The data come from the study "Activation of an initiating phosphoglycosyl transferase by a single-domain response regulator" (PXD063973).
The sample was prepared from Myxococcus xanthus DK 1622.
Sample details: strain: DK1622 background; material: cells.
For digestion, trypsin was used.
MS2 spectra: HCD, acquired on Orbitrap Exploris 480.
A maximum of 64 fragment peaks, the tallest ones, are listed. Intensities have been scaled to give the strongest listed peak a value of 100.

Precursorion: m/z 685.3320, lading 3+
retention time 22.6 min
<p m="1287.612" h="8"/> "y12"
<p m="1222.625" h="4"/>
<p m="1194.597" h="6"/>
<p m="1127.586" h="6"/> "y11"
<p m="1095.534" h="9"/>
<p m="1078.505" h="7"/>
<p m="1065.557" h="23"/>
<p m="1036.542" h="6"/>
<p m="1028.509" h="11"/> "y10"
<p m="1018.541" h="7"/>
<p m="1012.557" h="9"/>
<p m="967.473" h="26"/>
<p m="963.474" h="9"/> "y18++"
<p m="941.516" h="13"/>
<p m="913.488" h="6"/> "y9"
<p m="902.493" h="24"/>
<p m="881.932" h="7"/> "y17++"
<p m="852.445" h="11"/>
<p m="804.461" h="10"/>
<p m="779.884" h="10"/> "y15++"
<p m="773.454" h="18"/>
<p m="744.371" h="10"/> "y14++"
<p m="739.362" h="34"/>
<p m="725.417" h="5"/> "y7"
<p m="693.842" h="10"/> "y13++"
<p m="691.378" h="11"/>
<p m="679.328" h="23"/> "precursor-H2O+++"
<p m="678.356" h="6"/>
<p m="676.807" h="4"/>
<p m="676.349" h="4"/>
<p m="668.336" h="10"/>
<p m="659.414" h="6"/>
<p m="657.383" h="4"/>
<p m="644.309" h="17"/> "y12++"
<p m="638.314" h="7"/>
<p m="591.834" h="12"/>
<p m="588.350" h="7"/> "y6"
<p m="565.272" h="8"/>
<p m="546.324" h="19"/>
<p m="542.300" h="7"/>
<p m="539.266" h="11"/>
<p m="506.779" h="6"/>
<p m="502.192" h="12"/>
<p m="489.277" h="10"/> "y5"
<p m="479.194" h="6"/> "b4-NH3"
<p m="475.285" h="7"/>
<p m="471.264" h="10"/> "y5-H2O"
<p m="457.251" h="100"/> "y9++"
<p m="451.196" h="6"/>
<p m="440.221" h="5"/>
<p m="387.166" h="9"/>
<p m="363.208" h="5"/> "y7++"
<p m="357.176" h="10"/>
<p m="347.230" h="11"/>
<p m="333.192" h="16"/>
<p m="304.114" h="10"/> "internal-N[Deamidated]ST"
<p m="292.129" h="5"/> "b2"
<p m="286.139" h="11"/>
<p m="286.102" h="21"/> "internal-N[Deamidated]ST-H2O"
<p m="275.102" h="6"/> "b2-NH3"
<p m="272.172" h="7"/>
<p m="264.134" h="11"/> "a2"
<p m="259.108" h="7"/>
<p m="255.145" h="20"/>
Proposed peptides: {"QYGFATVC[Carbamidomethyl]VN[Deamidated]STHVATAAR": "99%"}
PTMs: carbamidomethylation on C8 and deamidation on N10 | Formula: C88H136N26O29S | Calculated mass: 2052.9687 Da | Explained intensity: 41% | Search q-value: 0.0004 | Source protein: Deoxyribose-phosphate aldolase (deoC, Q1D0G6) | Residues: 37-55 | Species: Myxococcus xanthus | Precursor neutral mass: 2052.974 Da | Order not fixed by the main ion series: G3-F4, S11-T12, A15-R19